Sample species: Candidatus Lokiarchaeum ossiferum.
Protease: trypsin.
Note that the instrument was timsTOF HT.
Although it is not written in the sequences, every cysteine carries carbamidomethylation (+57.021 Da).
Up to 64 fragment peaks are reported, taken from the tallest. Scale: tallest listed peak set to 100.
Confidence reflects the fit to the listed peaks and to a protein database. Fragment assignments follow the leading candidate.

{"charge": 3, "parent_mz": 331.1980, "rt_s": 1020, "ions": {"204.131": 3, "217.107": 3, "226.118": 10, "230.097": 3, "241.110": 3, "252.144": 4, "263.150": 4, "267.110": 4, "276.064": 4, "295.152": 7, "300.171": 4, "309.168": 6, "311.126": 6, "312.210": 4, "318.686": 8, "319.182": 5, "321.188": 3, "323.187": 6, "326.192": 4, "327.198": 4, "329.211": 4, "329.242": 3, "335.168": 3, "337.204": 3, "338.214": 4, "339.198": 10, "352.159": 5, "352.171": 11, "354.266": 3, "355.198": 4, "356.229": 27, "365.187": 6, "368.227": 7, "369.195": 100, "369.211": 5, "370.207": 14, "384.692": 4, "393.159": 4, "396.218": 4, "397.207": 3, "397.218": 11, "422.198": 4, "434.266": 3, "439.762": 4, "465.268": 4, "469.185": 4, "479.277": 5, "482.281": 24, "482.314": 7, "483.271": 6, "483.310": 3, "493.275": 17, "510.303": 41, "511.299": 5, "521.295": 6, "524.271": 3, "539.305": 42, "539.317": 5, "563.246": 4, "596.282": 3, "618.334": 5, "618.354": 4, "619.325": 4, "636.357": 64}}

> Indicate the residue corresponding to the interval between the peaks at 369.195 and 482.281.
Observed 113.086, residue mass 113.084, matched to leucine or isoleucine (L/I).

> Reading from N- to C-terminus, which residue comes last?
R = arginine.

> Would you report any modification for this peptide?
Nope.

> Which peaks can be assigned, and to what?
y3 369.195
y4 482.281
y5 539.305
y6 636.357
y6^2 318.686
b3 356.229
b5 510.303
y2-17 295.152
y3-17 352.171
y6-17 619.325
b2-17 226.118
b5-17 493.275

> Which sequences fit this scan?
1) KNIPGIGHR - confident